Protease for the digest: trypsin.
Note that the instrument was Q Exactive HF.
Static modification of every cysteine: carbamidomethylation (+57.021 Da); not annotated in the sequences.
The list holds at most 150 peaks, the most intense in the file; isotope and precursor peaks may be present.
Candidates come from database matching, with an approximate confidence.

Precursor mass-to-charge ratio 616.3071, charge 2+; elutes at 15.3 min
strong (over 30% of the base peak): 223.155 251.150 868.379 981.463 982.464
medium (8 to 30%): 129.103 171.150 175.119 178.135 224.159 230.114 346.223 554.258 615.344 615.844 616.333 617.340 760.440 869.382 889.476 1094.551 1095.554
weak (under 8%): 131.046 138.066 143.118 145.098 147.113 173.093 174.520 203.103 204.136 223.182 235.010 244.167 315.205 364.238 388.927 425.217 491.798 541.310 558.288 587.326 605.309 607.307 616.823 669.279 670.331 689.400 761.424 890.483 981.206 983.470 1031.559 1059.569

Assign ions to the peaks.
175.12 y1 | 223.16 a2 | 224.16 a2 isotope | 251.15 b2 | 346.22 b3-H2O | 364.24 b3 | 425.22 y3 | 554.26 y4 | 607.31 prec-H2O++ | 669.28 y5 | 868.38 y7 | 869.38 y7 isotope | 981.46 y8 | 982.46 y8 isotope | 983.47 y8 2nd isotope | 1094.55 y9 | 1095.55 y9 isotope

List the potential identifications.
HIIAQDESYR - 99%

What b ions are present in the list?
b2 and b3.

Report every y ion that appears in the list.
y1, y3, y4, y5, y7, y8 and y9.